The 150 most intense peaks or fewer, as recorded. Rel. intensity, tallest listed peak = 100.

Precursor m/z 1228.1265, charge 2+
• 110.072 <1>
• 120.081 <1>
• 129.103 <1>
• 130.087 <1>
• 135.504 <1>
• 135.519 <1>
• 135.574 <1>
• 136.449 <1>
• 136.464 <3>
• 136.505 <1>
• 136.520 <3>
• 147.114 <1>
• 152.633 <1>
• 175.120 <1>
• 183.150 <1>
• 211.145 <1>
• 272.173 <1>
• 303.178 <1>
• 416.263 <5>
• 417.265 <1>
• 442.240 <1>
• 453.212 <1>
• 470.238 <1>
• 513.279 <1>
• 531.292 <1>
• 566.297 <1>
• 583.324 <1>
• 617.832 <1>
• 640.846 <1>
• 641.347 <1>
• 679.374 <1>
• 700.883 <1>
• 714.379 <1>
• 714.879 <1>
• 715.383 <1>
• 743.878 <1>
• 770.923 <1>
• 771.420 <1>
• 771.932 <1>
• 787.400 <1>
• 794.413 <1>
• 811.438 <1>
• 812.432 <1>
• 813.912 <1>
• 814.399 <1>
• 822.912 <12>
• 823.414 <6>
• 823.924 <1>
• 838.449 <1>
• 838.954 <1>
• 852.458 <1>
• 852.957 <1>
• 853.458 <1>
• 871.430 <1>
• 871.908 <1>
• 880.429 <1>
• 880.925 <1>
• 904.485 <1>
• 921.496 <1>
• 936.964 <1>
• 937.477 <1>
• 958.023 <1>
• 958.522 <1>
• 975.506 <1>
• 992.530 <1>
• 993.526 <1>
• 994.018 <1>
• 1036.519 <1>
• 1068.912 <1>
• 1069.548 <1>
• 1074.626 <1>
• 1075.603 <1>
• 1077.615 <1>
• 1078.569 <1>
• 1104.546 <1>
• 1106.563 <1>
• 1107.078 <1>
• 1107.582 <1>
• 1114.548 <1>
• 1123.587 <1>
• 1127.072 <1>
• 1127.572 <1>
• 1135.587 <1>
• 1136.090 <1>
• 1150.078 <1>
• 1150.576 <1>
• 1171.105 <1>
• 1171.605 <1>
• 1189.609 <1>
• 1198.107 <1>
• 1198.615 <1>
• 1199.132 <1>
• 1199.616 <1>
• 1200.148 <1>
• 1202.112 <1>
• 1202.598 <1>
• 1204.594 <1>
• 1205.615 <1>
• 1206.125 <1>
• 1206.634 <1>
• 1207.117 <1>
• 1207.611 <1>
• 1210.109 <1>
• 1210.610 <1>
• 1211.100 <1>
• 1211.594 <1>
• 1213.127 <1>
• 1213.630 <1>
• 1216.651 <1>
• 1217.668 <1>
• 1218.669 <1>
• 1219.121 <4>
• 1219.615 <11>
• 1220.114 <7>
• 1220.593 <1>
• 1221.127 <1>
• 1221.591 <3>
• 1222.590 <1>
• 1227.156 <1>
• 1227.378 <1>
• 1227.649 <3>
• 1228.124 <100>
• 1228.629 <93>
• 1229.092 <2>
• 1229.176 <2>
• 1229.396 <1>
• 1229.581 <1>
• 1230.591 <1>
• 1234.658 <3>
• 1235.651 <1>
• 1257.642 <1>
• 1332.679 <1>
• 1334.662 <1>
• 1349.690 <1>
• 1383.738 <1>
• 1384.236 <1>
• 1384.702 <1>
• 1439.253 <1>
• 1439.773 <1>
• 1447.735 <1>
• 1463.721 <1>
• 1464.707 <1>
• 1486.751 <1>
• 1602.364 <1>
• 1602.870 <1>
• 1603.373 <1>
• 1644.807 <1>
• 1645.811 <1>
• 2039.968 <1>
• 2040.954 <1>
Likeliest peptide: NAGGGLLLDASHDLEAAYRDLGAR (99%)
PTMs: none
Calculated monoisotopic mass: 2454.2251 Da
Precursor error: +5.4 ppm
Share of listed intensity explained: 86%
Cleavages seen: 17 of 23
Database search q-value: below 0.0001
From protein: Iron-sulfur cluster-binding/ATPase domain protein (DVU_2104, Q72A93)
Position in protein: 270-293
Order taken from the database: G5-L6, L14-E15, A17-R19, G22-A23
Fragment annotation:
  110.072 H immonium
  175.120 y1
  303.178 y3
  416.263 y4
  417.265 y4 iso1
  442.240 a6
  453.212 b6-NH3
  470.238 b6
  513.279 y5-H2O
  531.292 y5
  566.297 b7-NH3
  583.324 b7
  679.374 b8-NH3
  743.878 y13 2+
  787.400 y14 2+
  794.413 b9-NH3
  811.438 b9
  813.912 y15-H2O 2+
  814.399 y15-NH3 2+
  822.912 y15 2+
  823.414 y15 2+ iso1
  871.430 y16-H2O 2+
  871.908 y16-NH3 2+
  880.429 y16 2+
  880.925 y16 2+ iso1
  921.496 y8
  936.964 y17 2+
  975.506 y9-NH3
  992.530 y9
  993.526 y9 iso1
  1069.548 y20-H2O 2+
  1078.569 y20 2+
  1104.546 y10-NH3
  1106.563 b12
  1127.072 y22-NH3 2+
  1127.572 y22-NH3 2+ iso1
  1135.587 y22 2+
  1136.090 y22 2+ iso1
  1171.105 y23 2+
  1171.605 y23 2+ iso1
  1216.651 y11-H2O
  1219.121 precursor-H2O 2+
  1219.615 precursor-NH3 2+
  1220.114 precursor-NH3 2+ iso1
  1221.591 b13
  1222.590 b13 iso1
  1228.124 precursor 2+
  1228.629 precursor 2+ iso1
  1234.658 y11
  1235.651 y11 iso1
  1349.690 y12
  1463.721 b15
  1486.751 y13
  1644.807 y15
  1645.811 y15 iso1
  2039.968 b20

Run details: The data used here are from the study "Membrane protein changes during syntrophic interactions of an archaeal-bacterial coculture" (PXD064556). Species in the dataset: Nitratidesulfovibrio vulgaris str. Hildenborough and Methanococcus maripaludis S2. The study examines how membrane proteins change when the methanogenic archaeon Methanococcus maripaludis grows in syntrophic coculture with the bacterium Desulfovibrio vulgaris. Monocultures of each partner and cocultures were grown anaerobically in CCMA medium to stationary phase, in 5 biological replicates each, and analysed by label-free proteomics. Proteolysis was carried out with trypsin. These are HCD spectra acquired on Orbitrap Exploris 480.